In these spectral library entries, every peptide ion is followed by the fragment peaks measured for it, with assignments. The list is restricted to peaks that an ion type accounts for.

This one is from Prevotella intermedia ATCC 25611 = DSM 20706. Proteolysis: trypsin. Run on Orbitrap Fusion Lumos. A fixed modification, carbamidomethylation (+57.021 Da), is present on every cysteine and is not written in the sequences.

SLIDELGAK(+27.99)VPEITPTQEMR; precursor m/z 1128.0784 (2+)
173.128(5) <a2>
175.119(5) <y1>
201.123(7) <b2>
245.077(5) <int(DE)>
285.158(3) <int(GAK(+27.99))>
306.159(5) <y2>
358.161(7) <int(IDE)>
411.223(3) <b4-H2O>
435.203(3) <y3>
540.267(9) <b5-H2O>
558.277(6) <b5>
755.394(3) <y13-H2O^2+>
761.360(14) <y6>
781.407(5) <b8-H2O>
799.414(5) <b8>
862.408(13) <y7>
955.517(4) <b9>
975.495(10) <y8>
1183.574(4) <y10-H2O>
1201.586(100) <y10>
1263.637(3) <b12-NH3>
1300.655(26) <y11>
1456.748(18) <y12>
1527.788(7) <y13>
1584.802(23) <y14>
Estimated confidence: 90%